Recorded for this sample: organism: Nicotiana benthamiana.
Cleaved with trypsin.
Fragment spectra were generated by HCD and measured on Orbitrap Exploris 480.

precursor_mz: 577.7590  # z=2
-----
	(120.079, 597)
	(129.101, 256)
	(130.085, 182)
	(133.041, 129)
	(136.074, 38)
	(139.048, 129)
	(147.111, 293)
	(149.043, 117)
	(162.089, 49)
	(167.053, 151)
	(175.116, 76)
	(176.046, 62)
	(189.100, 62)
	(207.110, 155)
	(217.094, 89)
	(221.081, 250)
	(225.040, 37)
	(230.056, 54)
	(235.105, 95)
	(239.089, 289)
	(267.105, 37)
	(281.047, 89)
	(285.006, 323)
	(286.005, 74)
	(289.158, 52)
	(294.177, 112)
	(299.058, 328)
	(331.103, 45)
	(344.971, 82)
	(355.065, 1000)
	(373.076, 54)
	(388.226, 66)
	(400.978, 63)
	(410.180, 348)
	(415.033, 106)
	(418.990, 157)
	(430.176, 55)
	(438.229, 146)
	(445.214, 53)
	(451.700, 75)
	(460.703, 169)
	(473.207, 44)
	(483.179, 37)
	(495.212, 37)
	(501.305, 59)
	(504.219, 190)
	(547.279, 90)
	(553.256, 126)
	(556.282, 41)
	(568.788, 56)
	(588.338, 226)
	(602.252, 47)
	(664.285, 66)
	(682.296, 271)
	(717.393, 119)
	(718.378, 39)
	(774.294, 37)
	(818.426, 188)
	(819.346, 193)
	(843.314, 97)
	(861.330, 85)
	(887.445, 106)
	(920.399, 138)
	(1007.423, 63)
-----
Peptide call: FSTHEDGSFK, 0.99
Chemical formula: C51H71N13O18; Bond coverage: 9 of 9; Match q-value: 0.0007; Neutral mass: 1153.503 Da
Ions assigned: y1 147.111; y2 294.177; y4 438.229; y5 553.256; y6 682.296; y7 819.346; y7++ 410.180; y8 920.399; y8++ 460.703; y9 1007.423; y9++ 504.219; b2 235.105; b4 473.207; b5 602.252; b7 774.294; b8 861.330; y1-H2O 129.101; y1-NH3 130.085; y6-H2O 664.285; y8-H2O++ 451.700; y9-H2O++ 495.212; b2-H2O 217.094; b8-H2O 843.314; a2 207.110; a4 445.214; int THED 483.179; immonium F 120.079